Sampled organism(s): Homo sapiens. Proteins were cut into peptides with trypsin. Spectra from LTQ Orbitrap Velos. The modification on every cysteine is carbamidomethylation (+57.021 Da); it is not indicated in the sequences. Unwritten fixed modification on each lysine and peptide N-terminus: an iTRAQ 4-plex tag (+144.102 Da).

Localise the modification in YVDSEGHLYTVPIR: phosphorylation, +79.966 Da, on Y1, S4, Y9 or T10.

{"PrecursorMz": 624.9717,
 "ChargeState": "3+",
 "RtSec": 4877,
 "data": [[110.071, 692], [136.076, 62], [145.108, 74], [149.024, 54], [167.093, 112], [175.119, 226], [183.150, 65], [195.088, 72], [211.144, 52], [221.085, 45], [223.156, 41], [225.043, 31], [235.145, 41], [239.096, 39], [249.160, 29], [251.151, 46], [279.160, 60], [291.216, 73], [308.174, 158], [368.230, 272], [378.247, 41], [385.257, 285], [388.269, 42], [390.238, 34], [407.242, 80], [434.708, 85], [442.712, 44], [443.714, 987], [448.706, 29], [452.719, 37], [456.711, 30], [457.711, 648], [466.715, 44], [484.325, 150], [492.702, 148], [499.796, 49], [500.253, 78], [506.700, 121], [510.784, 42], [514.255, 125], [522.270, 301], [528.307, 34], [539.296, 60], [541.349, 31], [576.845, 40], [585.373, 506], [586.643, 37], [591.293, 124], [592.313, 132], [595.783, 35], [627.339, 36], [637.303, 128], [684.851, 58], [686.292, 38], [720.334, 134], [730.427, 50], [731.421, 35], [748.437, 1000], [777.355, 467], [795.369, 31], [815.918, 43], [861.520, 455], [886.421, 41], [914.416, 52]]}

Modification at S4 explains b_1 at 308.174, b_2 at 407.242 and b_3 at 522.270; modification at Y1 does not. Putting the modification on S4 matches b_7^2 at 506.700, y_6 at 748.437 and y_7 at 861.520; putting it on Y9 does not. The ions y_5 at 585.373, y_6 at 748.437 and y_7 at 861.520 fit S4 and not T10. The site of modification is S4; the peptide is YVDS[Phospho]EGHLYTVPIR.

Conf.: 99%
Fragment matches: [(110.07, "imm H"), (136.08, "imm Y"), (145.11, "intact tag"), (167.09, "int. GH-CO"), (175.12, "y_1"), (183.15, "int. PI-CO"), (195.09, "int. GH"), (211.14, "int. PI"), (223.16, "int. HL-CO"), (251.15, "int. HL"), (308.17, "b_1"), (368.23, "y_3-NH3"), (385.26, "y_3"), (407.24, "b_2"), (457.71, "b_7-H3PO4^2"), (484.33, "y_4"), (499.80, "y_8^2"), (506.70, "b_7^2"), (514.26, "b_8-H3PO4^2"), (522.27, "b_3"), (528.31, "y_9^2"), (585.37, "y_5"), (591.29, "b_4-H3PO4"), (592.31, "parent-H3PO4^3"), (595.78, "b_9-H3PO4^2"), (627.34, "y_11-H3PO4^2"), (684.85, "y_12-H3PO4^2"), (686.29, "b_10-H2O^2"), (720.33, "b_5-H3PO4"), (730.43, "y_6-H2O"), (748.44, "y_6"), (777.36, "b_6-H3PO4"), (861.52, "y_7"), (914.42, "b_7-H3PO4")]